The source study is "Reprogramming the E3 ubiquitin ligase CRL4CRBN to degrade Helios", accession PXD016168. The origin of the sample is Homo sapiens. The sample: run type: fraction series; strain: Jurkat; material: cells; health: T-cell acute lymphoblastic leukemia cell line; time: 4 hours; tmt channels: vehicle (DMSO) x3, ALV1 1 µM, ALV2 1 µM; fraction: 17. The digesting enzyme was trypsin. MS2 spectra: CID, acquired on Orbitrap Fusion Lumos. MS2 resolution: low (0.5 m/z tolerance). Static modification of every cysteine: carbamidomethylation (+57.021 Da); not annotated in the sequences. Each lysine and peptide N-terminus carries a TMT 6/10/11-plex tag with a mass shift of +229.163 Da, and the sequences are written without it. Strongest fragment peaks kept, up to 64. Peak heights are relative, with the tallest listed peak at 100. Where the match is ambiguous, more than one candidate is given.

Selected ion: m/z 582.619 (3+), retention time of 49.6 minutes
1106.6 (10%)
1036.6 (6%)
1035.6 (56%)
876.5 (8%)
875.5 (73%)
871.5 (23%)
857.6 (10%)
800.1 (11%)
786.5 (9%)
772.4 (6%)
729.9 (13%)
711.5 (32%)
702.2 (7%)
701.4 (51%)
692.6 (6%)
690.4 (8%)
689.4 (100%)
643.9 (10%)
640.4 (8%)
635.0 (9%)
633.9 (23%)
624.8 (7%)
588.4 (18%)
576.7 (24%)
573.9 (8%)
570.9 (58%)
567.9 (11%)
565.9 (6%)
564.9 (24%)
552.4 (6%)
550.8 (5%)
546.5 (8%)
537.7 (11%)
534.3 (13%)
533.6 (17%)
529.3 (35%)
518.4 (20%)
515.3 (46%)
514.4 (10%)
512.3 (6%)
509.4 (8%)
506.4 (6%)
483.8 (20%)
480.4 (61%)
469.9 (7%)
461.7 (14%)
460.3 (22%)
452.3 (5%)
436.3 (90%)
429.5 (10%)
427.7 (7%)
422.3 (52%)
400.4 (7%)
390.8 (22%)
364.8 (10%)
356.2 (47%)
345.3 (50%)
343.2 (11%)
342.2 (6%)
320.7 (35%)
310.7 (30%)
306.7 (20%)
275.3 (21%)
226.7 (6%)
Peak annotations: 345.3 (y3 +GLR), 460.3 (y4 +D), 588.4 (y5 +Q), 689.4 (y6 +T), 875.5 (y7 +W), 1035.6 (y8 +C), 518.4 (y8^2), 1106.6 (y9 +A), 633.9 (y10^2 +C), 343.2 (b1 +I), 480.4 (b2 +H), 640.4 (b3 +C), 320.7 (b3^2), 711.5 (b4 +A), 356.2 (b4^2), 871.5 (b5 +C), 436.3 (b5^2), 529.3 (b6^2 +W), 643.9 (b8^2 +TQ), 701.4 (b9^2 +D), 729.9 (b10^2 +G), 786.5 (b11^2 +L), 509.4 (y8-H2O^2), 624.8 (y10-H2O^2), 570.9 (b7-H2O^2), 452.3 (a2), 576.7 (precursor-H2O^3), 690.4 (y6 M+1), 876.5 (y7 M+1), 1036.6 (y8 M+1)
Possible identities:
* IHCACWTQDGLR (prob. 99%)
Chemical formula: C71[13C]4H117N22[15N]O21S2
Monoisotopic mass: 1744.8340 Da
Backbone bonds with an ion: 11 of 11
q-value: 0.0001
From protein: WD repeat and coiled-coil-containing protein (WDCP, Q9H6R7)
Stretches of unproven order: none